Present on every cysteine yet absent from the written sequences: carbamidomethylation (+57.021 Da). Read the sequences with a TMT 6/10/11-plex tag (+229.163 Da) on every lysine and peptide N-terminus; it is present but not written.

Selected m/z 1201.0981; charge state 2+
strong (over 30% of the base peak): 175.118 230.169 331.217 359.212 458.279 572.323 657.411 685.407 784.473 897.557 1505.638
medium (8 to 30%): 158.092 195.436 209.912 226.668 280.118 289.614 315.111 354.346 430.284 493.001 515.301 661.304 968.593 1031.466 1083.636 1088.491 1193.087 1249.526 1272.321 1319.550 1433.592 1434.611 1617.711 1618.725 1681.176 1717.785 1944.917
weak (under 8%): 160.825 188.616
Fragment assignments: 175.118 y1 +R | 661.304 y5 | 1031.466 y8 +PCI | 1088.491 y9 +G | 1319.550 y11 +AC | 1433.592 y12 +N | 1617.711 y14 +LA | 359.212 b1 +E | 458.279 b2 +V | 515.301 b3 +G | 572.323 b4 +G | 685.407 b5 +I | 784.473 b6 +V | 897.557 b7 +L | 968.593 b8 +A | 158.092 y1-NH3 | 331.217 a1 | 430.284 a2 | 657.411 a5 | 315.111 CGP internal | 230.169 tag ion | 1618.725 y14 iso1
Leading candidate: EVGGIVLANACGPCIGQWDR
How sure: high, 99%
Modified residues: only the fixed ones; Formula: C100[13C]4H166N29[15N]O31S2; Calculated monoisotopic mass: 2400.1881 Da; Matched intensity: 76%; Bonds covered: 13 of 19; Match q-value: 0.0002; Protein match: Aconitate hydratase, mitochondrial (ACO2, A0ABI8ADN6); Position in protein: 445-464; Stretches of unproven order: A10-C11, P13-I15, G16-D19

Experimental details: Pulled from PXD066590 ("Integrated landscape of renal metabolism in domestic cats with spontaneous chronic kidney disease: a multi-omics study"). The sample was taken from Felis catus. The sample: material: kidney cortex. enzyme=trypsin. Source instrument: Orbitrap Fusion Lumos.